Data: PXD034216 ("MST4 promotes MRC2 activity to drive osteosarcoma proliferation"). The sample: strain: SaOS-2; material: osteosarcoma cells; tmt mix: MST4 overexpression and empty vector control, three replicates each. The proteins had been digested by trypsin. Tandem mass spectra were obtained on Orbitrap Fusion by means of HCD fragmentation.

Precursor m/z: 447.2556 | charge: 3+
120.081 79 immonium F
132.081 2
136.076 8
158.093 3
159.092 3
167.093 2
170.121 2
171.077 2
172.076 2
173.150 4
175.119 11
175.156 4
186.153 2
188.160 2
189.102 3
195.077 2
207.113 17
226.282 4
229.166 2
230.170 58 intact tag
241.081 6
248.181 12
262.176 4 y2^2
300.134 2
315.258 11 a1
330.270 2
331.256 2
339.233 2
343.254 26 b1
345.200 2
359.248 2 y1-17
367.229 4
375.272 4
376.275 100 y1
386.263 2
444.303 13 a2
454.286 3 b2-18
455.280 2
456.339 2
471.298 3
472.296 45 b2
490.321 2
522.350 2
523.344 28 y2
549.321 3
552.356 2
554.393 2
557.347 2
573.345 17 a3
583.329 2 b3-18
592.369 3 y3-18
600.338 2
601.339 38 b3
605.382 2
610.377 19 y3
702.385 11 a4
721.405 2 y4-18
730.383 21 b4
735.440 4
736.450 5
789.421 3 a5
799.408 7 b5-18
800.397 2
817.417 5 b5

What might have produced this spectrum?
(tmt)-LEEESFK(tmt)
Estimated probability: 99%

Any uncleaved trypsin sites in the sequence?
None.

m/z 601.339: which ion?
m/z 601.339 corresponds to b3, i.e. the first 3 residues (LEE), charge 1+.

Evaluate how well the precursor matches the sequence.
The calculated m/z comes out at 447.2552, for an error of +1.0 ppm.